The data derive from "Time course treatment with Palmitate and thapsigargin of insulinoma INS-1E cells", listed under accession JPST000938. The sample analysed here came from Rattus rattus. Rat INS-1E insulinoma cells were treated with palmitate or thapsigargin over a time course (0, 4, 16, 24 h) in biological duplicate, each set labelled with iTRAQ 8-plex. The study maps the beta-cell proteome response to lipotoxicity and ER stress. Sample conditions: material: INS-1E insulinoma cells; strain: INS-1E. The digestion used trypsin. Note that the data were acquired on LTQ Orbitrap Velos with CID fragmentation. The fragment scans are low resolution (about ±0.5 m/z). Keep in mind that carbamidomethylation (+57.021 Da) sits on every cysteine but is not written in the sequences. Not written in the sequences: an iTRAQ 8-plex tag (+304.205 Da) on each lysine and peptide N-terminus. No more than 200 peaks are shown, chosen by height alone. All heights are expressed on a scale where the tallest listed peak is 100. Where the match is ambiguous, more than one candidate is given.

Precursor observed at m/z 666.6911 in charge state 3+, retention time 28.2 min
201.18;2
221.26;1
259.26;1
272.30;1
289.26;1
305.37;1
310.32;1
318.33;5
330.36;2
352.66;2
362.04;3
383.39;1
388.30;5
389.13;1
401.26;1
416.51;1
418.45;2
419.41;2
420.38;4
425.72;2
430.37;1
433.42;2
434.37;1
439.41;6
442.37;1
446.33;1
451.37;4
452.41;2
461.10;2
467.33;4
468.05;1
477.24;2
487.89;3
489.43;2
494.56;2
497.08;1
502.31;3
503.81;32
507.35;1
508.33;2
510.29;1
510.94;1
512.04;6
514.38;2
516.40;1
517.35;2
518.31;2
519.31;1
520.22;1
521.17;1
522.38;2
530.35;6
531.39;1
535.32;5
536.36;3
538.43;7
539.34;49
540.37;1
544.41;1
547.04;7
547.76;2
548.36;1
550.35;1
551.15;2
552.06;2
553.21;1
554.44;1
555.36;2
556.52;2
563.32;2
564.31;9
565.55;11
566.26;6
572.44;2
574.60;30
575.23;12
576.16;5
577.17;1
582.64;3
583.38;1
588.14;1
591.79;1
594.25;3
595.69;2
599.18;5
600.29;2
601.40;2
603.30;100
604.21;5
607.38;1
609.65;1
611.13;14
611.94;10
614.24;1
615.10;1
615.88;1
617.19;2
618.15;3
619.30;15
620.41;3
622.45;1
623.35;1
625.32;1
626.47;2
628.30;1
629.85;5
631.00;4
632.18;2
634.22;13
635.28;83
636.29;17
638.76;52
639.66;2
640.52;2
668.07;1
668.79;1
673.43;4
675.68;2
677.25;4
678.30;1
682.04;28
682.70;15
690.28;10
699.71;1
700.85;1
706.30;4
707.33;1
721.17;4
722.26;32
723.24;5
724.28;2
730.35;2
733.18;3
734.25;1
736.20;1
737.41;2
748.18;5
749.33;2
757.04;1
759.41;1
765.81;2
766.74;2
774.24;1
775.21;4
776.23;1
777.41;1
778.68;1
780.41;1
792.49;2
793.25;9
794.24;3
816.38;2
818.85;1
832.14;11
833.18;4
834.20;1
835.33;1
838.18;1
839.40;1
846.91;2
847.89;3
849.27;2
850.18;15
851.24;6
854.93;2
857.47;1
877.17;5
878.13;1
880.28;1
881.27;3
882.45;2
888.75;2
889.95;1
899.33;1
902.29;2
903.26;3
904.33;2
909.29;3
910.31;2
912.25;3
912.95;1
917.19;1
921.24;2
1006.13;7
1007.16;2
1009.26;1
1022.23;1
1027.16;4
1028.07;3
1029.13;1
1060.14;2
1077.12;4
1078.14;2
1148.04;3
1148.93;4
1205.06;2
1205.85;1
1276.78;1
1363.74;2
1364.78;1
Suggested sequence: GDVTAEEAAGASP[Oxidation]AK
Assignment confidence: 65%
Lower-ranked matches: something else, 35%
Precursor neutral mass: 1997.051 Da
Fragment ions: 635.28 (y(3)), 722.26 (y(4)), 793.25 (y(5)), 850.18 (y(6)), 921.24 (y(7)), 362.04 (b(1)), 677.25 (b(4)), 748.18 (b(5)), 877.17 (b(6)), 503.81 (b(7)^2), 539.34 (b(8)^2), 574.60 (b(9)^2), 603.30 (b(10)^2), 638.76 (b(11)^2), 682.04 (b(12)^2), 832.14 (y(6)-H2O), 565.55 (b(9)-H2O^2), 636.29 (y(3) isotope), 678.30 (b(4) isotope), 723.24 (y(4) isotope), 749.33 (b(5) isotope), 794.24 (y(5) isotope), 833.18 (y(6)-H2O isotope), 851.24 (y(6) isotope), 878.13 (b(6) isotope)